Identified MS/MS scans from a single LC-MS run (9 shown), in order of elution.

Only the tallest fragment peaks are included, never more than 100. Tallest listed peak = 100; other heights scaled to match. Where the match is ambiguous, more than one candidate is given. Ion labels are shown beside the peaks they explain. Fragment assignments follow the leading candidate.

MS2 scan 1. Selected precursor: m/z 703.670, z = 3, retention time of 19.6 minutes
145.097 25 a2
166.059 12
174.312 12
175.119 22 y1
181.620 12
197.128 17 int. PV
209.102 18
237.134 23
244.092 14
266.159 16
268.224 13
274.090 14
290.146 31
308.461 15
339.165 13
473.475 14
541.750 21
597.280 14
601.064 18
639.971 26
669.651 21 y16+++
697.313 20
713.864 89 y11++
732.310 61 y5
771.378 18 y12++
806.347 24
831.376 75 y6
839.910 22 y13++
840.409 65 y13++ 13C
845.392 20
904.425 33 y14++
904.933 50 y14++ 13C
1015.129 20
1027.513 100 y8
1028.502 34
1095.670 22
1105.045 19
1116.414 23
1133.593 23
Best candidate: TAQEHDKRDPVVAYYC(cam)R with an M+1 precursor
Certainty: good, 85%
Other candidates: none of these (speculative, 15%)

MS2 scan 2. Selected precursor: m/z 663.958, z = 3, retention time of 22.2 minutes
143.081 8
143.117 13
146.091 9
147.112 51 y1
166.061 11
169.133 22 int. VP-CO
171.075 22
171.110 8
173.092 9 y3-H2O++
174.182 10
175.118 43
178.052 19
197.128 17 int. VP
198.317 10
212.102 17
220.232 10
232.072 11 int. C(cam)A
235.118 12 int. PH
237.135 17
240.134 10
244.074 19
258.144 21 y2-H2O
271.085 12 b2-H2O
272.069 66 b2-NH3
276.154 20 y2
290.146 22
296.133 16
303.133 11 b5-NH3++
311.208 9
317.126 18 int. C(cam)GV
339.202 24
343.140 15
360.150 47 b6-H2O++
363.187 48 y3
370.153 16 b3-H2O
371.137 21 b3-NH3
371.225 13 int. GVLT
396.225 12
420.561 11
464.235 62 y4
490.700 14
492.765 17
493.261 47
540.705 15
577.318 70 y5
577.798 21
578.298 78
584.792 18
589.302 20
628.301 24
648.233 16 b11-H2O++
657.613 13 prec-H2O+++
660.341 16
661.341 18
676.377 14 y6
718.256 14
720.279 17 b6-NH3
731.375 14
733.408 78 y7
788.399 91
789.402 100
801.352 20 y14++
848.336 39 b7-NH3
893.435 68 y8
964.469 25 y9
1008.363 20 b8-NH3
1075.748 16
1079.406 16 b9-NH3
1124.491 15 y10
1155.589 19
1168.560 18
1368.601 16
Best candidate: QC(cam)VPHDQC(cam)AC(cam)GVLTSEK with an M+1 precursor
Certainty: good, 90%

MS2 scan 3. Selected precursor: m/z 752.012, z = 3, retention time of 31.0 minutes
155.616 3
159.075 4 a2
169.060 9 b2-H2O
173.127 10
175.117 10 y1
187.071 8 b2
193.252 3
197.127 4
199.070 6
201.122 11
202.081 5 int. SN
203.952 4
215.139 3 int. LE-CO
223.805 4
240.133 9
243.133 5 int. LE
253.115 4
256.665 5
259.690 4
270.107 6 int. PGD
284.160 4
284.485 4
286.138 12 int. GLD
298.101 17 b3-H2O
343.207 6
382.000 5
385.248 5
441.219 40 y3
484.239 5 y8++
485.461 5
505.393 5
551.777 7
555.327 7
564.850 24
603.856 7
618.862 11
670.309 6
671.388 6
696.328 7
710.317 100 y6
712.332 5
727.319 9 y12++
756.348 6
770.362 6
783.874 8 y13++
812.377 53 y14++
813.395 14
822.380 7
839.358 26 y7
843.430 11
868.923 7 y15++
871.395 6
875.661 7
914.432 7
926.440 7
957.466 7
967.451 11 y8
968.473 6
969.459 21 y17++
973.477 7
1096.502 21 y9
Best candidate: EGESNLGLDLEEKEPGDHER with an M+1 precursor
Certainty: good, 90%

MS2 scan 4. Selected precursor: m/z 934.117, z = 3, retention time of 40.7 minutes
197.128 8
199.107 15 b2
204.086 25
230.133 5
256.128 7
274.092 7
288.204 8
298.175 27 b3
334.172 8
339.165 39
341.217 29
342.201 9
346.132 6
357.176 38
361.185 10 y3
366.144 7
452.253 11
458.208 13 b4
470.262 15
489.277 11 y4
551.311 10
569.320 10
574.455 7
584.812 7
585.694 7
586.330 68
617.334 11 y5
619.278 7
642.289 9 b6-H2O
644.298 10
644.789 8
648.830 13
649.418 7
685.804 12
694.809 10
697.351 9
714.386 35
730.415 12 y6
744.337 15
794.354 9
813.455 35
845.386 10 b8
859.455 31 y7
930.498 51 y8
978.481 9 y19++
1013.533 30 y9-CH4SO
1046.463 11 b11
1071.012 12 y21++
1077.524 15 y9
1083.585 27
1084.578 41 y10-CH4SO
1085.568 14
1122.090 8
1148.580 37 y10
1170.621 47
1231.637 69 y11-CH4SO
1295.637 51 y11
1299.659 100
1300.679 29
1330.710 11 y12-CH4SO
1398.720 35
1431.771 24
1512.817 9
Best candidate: TPVC(cam)TTGQGSGSTATVFAM(ox)AELQKGER
Certainty: firm, 99%

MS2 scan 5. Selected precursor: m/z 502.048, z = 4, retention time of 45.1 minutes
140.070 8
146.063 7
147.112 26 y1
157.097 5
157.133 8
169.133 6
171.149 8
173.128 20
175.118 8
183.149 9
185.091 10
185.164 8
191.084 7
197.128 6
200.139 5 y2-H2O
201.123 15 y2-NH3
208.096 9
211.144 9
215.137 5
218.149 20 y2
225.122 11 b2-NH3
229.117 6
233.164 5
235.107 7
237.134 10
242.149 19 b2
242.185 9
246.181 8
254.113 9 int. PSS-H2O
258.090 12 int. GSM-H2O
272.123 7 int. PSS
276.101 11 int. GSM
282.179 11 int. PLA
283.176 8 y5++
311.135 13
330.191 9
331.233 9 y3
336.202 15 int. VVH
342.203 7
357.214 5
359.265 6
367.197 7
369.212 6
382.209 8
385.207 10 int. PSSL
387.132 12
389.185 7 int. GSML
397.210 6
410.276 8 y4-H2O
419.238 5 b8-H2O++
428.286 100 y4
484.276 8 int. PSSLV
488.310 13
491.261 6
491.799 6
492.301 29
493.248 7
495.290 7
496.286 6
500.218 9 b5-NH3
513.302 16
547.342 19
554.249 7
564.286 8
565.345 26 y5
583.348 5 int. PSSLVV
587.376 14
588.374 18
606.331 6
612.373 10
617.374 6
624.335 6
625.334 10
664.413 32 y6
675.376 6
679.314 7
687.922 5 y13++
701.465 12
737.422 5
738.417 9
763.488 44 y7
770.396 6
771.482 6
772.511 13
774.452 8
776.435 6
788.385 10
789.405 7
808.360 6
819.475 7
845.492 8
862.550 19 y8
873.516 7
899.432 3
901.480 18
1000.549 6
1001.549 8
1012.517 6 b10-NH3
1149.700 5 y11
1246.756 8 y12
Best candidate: LQGSMLKPSSLVVVHPLAK with an M+1 precursor
Certainty: good, 90%

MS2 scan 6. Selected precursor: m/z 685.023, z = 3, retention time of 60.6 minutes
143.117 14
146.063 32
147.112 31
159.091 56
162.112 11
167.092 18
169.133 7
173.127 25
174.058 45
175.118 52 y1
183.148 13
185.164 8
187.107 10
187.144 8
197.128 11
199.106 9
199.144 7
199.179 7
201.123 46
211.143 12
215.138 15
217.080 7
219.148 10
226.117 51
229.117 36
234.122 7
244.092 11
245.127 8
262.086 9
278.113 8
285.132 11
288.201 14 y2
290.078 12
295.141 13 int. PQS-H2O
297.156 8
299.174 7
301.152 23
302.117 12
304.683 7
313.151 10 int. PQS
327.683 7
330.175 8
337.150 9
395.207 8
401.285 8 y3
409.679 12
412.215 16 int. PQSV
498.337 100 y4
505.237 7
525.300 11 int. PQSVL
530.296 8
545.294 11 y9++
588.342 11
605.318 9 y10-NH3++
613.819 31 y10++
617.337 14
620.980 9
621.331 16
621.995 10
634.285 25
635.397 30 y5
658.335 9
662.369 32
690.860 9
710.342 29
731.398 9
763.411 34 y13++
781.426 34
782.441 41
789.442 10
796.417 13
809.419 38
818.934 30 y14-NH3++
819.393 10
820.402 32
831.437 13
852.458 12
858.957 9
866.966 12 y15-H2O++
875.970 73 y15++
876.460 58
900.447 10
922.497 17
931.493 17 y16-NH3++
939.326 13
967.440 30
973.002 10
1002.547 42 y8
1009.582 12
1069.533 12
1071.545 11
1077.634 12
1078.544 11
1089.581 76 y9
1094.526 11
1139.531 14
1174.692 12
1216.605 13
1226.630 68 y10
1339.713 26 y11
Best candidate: (carb)-MQPQSVLHSGYFHPLLR
Certainty: firm, 99%

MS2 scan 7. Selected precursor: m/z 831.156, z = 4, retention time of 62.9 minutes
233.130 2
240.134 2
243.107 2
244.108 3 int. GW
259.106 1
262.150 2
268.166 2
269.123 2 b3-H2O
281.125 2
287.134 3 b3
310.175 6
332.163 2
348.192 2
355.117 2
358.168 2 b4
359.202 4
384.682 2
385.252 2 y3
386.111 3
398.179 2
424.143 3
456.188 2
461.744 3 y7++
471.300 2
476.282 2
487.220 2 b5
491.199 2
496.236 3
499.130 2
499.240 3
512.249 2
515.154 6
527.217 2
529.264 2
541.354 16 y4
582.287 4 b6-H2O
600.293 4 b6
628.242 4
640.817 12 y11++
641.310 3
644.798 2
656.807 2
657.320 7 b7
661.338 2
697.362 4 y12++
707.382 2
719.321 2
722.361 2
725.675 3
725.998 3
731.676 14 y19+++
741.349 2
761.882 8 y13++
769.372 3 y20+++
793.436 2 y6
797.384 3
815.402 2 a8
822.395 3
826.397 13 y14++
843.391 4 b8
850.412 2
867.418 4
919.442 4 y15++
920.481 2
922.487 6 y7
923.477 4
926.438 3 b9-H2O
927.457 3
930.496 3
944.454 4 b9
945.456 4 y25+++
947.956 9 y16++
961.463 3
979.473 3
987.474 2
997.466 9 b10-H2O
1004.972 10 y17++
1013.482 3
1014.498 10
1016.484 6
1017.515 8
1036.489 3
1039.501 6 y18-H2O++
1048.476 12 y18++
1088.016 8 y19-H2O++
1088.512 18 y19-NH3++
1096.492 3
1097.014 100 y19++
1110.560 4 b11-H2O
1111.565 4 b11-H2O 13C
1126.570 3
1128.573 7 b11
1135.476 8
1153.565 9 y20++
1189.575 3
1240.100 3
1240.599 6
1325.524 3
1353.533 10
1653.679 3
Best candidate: ASQAELGWTALPSNGWEEISGVDEHDRPIR with an M+1 precursor
Certainty: good, 90%

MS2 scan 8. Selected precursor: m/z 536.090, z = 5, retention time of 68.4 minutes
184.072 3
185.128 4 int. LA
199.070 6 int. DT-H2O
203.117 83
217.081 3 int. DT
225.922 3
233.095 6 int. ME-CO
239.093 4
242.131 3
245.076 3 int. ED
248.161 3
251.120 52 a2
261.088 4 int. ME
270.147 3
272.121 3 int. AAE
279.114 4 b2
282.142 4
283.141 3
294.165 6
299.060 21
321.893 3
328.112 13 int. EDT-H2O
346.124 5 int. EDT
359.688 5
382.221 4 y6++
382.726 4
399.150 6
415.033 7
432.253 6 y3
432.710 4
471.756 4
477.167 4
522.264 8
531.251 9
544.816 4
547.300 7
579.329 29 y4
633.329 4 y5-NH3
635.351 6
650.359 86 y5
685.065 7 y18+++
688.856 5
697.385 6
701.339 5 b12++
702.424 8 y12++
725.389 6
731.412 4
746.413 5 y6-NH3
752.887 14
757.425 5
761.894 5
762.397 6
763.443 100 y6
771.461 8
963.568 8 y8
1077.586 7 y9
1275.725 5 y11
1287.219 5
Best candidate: FMEDTAAEKLHKVVNSILAFREK
Certainty: good, 90%

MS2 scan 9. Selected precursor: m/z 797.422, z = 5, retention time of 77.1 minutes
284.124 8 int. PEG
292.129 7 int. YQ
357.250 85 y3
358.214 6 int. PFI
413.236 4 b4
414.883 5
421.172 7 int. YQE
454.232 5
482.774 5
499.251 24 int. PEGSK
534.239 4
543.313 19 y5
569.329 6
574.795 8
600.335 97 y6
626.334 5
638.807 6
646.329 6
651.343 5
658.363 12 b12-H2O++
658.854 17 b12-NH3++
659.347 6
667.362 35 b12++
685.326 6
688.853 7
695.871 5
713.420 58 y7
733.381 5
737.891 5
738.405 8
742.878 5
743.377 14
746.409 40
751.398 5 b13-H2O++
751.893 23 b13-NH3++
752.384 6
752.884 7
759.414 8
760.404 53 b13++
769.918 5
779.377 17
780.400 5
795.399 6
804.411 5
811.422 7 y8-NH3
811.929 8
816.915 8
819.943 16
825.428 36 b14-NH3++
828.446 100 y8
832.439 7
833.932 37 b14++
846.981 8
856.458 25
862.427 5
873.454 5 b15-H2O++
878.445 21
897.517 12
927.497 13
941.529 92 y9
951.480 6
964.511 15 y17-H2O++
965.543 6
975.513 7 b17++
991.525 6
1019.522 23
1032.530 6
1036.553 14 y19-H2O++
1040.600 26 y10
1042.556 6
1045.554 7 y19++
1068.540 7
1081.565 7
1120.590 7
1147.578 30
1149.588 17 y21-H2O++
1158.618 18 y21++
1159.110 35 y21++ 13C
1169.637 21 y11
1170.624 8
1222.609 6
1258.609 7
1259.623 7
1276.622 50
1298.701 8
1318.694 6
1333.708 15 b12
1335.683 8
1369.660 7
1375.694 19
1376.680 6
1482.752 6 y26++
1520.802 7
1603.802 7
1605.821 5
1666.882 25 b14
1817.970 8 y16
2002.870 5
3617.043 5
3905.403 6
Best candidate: AILDKLHNLNSNWFPEGSKPFIYQEVIDLGGEPIK with an M+1 precursor
Certainty: good, 90%

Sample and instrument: The sample is from Homo sapiens. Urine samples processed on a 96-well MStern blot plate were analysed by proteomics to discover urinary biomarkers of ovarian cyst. Conditions of this sample: material: urine; method: MStern blot, Q Exactive, 75 min gradient, DDA. Enzymatic digestion was performed using trypsin. Tandem mass spectra were obtained by HCD.